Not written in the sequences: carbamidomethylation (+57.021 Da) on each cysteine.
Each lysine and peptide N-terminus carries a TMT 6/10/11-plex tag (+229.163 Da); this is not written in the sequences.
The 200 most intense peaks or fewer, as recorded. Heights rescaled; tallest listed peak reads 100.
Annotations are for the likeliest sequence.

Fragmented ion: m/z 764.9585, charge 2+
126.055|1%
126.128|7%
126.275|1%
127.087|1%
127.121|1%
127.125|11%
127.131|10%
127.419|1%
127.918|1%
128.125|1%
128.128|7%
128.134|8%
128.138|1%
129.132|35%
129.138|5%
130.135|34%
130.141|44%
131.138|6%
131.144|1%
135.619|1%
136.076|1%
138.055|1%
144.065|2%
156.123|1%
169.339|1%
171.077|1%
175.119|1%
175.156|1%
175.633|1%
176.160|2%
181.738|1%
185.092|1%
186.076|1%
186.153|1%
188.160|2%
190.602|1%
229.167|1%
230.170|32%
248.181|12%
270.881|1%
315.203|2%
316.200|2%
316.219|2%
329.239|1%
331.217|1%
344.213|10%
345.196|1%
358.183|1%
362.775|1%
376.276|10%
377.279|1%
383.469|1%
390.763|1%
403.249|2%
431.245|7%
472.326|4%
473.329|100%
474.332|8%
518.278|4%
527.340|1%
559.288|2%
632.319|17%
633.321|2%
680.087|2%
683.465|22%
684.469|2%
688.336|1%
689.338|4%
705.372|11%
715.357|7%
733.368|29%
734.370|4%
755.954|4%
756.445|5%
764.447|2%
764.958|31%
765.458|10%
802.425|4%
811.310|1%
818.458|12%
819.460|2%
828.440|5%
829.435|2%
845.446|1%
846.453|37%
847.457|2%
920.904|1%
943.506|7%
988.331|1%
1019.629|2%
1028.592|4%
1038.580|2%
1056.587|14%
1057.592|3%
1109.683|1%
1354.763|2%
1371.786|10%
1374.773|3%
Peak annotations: 126.128 reporter ion, 127.121 reporter ion, 127.125 reporter ion, 127.131 reporter ion, 128.125 reporter ion, 128.128 reporter ion, 128.134 reporter ion, 128.138 reporter ion, 129.132 reporter ion, 129.138 reporter ion, 130.135 reporter ion, 130.141 reporter ion, 131.138 reporter ion, 131.144 reporter ion, 230.170 intact tag, 316.219 a1, 344.213 b1, 376.276 y1, 377.279 y1 isotope, 403.249 a2, 431.245 b2, 473.329 y2, 474.332 y2 isotope, 518.278 b3, 632.319 b4, 633.321 b4 isotope, 683.465 y4, 684.469 y4 isotope, 705.372 a5, 715.357 b5-H2O, 733.368 b5, 734.370 b5 isotope, 755.954 parent-H2O^2, 756.445 parent-NH3^2, 764.958 parent^2, 765.458 parent^2 isotope, 818.458 a6, 819.460 a6 isotope, 828.440 b6-H2O, 846.453 b6, 847.457 b6 isotope, 943.506 b7, 1028.592 a8, 1038.580 b8-H2O, 1056.587 b8, 1057.592 b8 isotope
Candidate: NSSNTLPIPK
Reliability: confident
Close rivals: none
Formula: C62[13C]8H119N15[15N]2O20
Precursor error: -0.1 ppm
Matched intensity: 86%
Backbone bonds with an ion: 9 of 9
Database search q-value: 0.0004
Source protein: Collagen alpha-1(XVII) chain (COL17A1, Q9UMD9)
Order taken from the database: none

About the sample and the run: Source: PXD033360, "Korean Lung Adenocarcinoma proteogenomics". Species: Homo sapiens. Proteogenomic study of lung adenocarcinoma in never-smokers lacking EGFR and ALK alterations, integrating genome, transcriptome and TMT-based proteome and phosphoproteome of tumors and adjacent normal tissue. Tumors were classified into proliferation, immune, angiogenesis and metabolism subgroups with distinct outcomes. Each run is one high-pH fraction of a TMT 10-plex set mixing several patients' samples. Sample conditions: material: lung tissue; clinical group: never-smoker lung adenocarcinoma without EGFR or ALK alteration; extract: tryptic peptides, high-pH reversed-phase fraction, global proteome; fraction: 8. The peptides result from digestion with trypsin. Run on Q Exactive, fragmented with HCD.